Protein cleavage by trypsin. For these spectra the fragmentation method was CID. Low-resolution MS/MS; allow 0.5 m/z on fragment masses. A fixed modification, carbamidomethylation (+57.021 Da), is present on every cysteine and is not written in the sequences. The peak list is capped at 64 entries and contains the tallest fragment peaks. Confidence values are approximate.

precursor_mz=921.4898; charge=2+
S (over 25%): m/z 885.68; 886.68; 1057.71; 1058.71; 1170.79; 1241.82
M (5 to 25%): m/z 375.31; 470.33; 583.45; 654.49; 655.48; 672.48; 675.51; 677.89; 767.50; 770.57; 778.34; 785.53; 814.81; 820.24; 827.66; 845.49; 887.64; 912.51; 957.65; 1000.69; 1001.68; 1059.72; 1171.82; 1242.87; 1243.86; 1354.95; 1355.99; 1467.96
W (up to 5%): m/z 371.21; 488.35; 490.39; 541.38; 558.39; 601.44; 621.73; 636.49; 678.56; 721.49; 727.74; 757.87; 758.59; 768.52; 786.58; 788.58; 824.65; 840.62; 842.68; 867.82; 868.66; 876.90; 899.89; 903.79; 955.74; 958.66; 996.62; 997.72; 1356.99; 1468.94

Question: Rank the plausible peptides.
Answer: {"TGETVIAIGDPLGKDLSR": "90%"}

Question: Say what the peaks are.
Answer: b4-H2O = 371.21, y3 = 375.31, b5-H2O = 470.33, b5 = 488.35, y4 = 490.39, b6-H2O = 583.45, b7-H2O = 654.49, b7 = 672.48, y6 = 675.51, y14++ = 727.74, b8-H2O = 767.50, y7-H2O = 770.57, b8 = 785.53, b8 isotope = 786.58, y7 = 788.58, b9-H2O = 824.65, y8 = 885.68, y8 isotope = 886.68, b10 = 957.65, b10 isotope = 958.66, y9 = 1000.69, y10 = 1057.71, y10 isotope = 1058.71, y11 = 1170.79, y11 isotope = 1171.82, y12 = 1241.82, y12 isotope = 1242.87, y13 = 1354.95, y13 isotope = 1355.99, b15 = 1467.96, b15 isotope = 1468.94

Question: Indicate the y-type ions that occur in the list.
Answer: y3, y4, y6, y7, y8, y9, y10, y11, y12, y13 and y14.

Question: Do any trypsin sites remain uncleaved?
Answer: Yes: after K14 (1 in all).

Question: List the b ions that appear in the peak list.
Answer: b5, b7, b8, b10 and b15.